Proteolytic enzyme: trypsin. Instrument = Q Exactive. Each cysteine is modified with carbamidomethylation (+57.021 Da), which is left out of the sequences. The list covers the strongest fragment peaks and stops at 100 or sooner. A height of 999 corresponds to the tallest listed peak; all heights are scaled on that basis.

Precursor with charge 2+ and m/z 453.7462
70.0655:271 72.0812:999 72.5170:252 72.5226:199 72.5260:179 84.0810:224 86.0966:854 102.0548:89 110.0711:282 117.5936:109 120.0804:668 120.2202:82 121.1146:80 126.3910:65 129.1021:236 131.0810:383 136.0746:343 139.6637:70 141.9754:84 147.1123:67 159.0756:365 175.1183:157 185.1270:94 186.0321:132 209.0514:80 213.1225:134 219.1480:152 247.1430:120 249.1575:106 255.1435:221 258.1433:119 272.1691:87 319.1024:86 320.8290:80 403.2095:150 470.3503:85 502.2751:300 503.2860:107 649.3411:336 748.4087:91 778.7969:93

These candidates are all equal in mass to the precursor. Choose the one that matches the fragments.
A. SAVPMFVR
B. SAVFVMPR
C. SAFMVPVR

B, SAVFVMPR. Match counts for b and y ions: 5 for A, 8 for B and 3 for C.

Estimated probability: 0.99
Annotated peaks: 175.1183: y(1); 272.1691: y(2); 403.2095: y(3); 502.2751: y(4); 649.3411: y(5); 748.4087: y(6); 159.0756: b(2); 258.1433: b(3); 255.1435: y(2)-NH3; 131.0810: a(2); 219.1480: int(VF-CO); 247.1430: int(VF); 70.0655: imm. P; 72.0812: imm. V; 120.0804: imm. F